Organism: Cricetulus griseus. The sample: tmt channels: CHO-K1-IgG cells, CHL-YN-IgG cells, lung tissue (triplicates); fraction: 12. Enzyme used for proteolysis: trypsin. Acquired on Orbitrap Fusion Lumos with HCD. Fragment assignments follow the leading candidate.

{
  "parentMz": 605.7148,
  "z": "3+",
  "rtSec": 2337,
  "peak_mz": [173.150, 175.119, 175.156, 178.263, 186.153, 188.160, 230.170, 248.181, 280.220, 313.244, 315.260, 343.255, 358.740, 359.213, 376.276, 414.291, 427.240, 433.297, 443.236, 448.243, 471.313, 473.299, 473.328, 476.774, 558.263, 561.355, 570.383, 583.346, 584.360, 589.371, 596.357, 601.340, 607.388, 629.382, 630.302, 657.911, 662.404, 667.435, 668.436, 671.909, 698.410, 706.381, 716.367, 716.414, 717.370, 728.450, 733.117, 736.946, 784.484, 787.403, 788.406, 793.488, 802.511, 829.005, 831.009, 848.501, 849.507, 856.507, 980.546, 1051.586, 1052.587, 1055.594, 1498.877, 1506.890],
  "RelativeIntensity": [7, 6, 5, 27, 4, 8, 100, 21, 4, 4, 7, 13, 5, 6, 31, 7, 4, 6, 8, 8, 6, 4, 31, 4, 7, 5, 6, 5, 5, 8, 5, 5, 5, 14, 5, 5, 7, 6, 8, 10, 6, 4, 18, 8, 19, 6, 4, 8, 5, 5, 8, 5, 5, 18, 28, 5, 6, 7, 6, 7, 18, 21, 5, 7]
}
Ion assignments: y1 = 376.276, y2 = 473.328, y7++ = 657.911, y9++ = 736.946, b1 = 343.255, b2 = 414.291, b4 = 629.382, b5 = 728.450, b6 = 856.507, b7++ = 607.388, b8++ = 671.909, y3-H2O = 584.360, y4-H2O++ = 471.313, a1 = 315.260, tag ion = 230.170
Likeliest peptide: [TMT6plex]-LASQVQK[TMT6plex]EPK[TMT6plex]
Posterior probability: 0.99
Precursor error: -0.5 ppm
Matched intensity: 38%